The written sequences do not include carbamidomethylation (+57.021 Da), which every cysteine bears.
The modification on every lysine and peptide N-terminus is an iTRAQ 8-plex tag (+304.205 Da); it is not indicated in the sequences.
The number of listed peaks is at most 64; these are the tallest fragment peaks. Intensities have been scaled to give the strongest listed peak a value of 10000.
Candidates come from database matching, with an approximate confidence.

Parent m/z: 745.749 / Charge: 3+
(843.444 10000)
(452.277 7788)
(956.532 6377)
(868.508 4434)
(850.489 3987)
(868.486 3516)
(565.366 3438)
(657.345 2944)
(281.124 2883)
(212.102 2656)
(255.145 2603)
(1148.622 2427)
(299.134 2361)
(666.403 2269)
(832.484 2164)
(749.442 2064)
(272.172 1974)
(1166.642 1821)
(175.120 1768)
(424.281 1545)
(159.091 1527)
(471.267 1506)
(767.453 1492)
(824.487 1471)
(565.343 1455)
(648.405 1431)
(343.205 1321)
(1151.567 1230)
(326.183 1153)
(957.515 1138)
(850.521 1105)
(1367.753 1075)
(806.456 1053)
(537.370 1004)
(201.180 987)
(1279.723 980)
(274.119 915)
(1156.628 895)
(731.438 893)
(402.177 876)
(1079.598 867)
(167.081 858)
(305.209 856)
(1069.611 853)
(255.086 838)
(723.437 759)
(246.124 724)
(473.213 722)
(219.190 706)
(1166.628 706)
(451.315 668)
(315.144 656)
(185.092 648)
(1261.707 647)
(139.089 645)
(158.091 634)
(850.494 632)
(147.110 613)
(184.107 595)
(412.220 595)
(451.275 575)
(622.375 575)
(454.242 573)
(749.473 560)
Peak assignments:
175.120 → y1
272.172 → y2
343.205 → y3
471.267 → y4
657.345 → y5
843.444 → y7
956.532 → y8
1069.611 → y9
1156.628 → y10
1367.753 → y12
452.277 → b1
565.366 → b2
666.403 → b3
767.453 → b4
868.508 → b5
1079.598 → b7
1166.642 → b8
1279.723 → b9
158.091 → y1-NH3
255.145 → y2-NH3
326.183 → y3-NH3
454.242 → y4-NH3
648.405 → b3-H2O
749.442 → b4-H2O
850.494 → b5-H2O
1148.622 → b8-H2O
1261.707 → b9-H2O
424.281 → a1
537.370 → a2
184.107 → int. PN-CO
212.102 → int. PN
246.124 → int. SW-CO
274.119 → int. SW
281.124 → int. PNS-H2O
299.134 → int. PNS
315.144 → int. WQ
402.177 → int. SWQ
412.220 → int. PNSL
473.213 → int. SWQA
159.091 → Imm-W
First choice: FLTTTPNSLLVSWQAPR
Assignment confidence: confident, 99%
Modified residues: only the fixed ones
Calculated monoisotopic mass: 2234.2366 Da
Explained intensity: 74%
Cleavages seen: 14 of 16
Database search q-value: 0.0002
Protein match: Fibronectin (Fn1, P11276)
Protein's organism: Mus musculus

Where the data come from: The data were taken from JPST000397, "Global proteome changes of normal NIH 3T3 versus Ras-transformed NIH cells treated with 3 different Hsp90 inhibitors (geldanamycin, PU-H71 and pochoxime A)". The biological material was derived from Mus musculus. The sample: material: cultured fibroblast cells; time: 24 h treatment; medium: DMEM with 10% fetal bovine serum; mixed in run: normal NIH-3T3 and Ras-transformed NIH-3T3 cells treated with vehicle (DMSO), geldanamycin, PU-H71 or pochoxime A. Peptides were generated by digestion with trypsin. Instrument | TripleTOF 5600.